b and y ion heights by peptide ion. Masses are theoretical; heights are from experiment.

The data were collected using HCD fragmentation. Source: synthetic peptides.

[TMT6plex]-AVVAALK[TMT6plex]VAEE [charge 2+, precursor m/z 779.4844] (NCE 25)
• 301.21: 22 b(1)
• 400.28: 33 b(2)
• 447.21: 2 y(4)
• 499.34: 26 b(3)
• 556.38: 34 b(7)++
• 570.38: 13 b(4)
• 605.92: 68 b(8)++
• 641.44: 82 b(9)++
• 705.96: 100 b(10)++
• 754.50: 10 b(6)
• 804.47: 10 y(5)
• 917.55: 7 y(6)
• 988.59: 7 y(7)
• 1059.62: 11 y(8)
• 1158.69: 7 y(9)
• 1257.76: 4 y(10)

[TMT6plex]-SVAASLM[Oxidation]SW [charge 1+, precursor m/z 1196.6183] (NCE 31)
• 292.13: 2 y(2)
• 317.20: 21 b(1)
• 416.27: 43 b(2)
• 439.16: 3 y(3)
• 487.31: 66 b(3)
• 558.34: 75 b(4)
• 645.38: 100 b(5)
• 758.46: 70 b(6)
• 905.50: 27 b(7)
• 992.53: 13 b(8)

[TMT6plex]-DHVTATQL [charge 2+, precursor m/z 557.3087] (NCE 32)
• 132.10: 7 y(1)
• 260.16: 37 y(2)
• 341.69: 98 b(4)++
• 345.20: 14 b(1)
• 361.21: 21 y(3)
• 377.21: 100 b(5)++
• 427.73: 84 b(6)++
• 432.25: 5 y(4)
• 482.26: 79 b(2)
• 491.76: 67 b(7)++
• 533.29: 5 y(5)
• 581.32: 93 b(3)
• 682.37: 70 b(4)
• 753.41: 72 b(5)
• 854.46: 67 b(6)
• 982.52: 5 b(7)

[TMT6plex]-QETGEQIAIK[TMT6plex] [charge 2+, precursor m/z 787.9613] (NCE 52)
• 358.23: 100 b(1)
• 376.28: 51 y(1)
• 487.27: 48 b(2)
• 489.36: 12 y(2)
• 560.40: 8 y(3)
• 588.32: 18 b(3)
• 645.34: 20 b(4)
• 673.48: 2 y(4)
• 774.38: 27 b(5)
• 902.44: 15 b(6)
• 1015.53: 1 b(7)

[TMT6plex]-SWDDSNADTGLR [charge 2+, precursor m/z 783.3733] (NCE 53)
• 175.12: 100 y(1)
• 288.20: 7 y(2)
• 317.20: 43 b(1)
• 345.22: 12 y(3)
• 446.27: 48 y(4)
• 503.28: 8 b(2)
• 618.31: 36 b(3)
• 733.34: 43 b(4)
• 820.37: 7 b(5)
• 833.41: 3 y(8)